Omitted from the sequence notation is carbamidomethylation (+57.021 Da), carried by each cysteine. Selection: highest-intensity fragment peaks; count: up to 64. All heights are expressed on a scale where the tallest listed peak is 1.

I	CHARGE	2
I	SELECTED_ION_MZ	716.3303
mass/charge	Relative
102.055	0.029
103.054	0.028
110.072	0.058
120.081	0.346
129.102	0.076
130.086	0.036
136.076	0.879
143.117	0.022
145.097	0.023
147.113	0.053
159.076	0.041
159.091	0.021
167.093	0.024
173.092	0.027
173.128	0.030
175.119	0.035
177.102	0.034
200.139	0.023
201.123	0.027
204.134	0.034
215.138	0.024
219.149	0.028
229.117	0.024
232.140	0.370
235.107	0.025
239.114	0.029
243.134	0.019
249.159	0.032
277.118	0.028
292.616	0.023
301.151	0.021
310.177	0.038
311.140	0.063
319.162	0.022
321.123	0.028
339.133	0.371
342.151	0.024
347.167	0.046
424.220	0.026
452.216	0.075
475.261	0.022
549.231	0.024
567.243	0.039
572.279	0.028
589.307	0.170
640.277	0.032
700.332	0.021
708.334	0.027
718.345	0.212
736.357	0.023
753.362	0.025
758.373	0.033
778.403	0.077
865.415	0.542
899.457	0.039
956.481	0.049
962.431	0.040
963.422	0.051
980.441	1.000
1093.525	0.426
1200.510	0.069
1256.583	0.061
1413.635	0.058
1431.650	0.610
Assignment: (+27.99)-FYIDFENKDGR
Confidence in the match: likely
Lower-ranked matches: none
Precursor neutral mass: 1430.646 Da
Peak annotations:
  102.06 imm E
  120.08 imm F
  136.08 imm Y
  175.12 y1
  201.12 int. ID-CO
  229.12 int. ID
  232.14 y2
  277.12 int. FE
  301.15 int. KDG
  311.14 a2
  321.12 b2-H2O
  339.13 b2
  347.17 y3
  424.22 a3
  452.22 b3
  475.26 y4
  549.23 b4-H2O
  567.24 b4
  572.28 y5-NH3
  589.31 y5
  700.33 y6-H2O
  718.35 y6
  865.42 y7
  962.43 y8-H2O
  963.42 y8-NH3
  980.44 y8
  1093.53 y9
  1200.51 b9
  1256.58 y10
  1431.65 precursor

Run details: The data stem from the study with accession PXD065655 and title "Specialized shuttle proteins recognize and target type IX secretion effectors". The sample was obtained from Flavobacterium johnsoniae. The sample: strain: CJ1827 (streptomycin-resistant derivative of ATCC 17061); material: cell lysate; medium: Casitone Yeast Extract (CYE); extract: anti-GFP co-immunoprecipitation after DSSO cross-linking. The peptides result from digestion with trypsin. Instrument = Q Exactive Plus. The peak lists were processed by MaxQuant, which moves fragments of known charge to their 1+ m/z.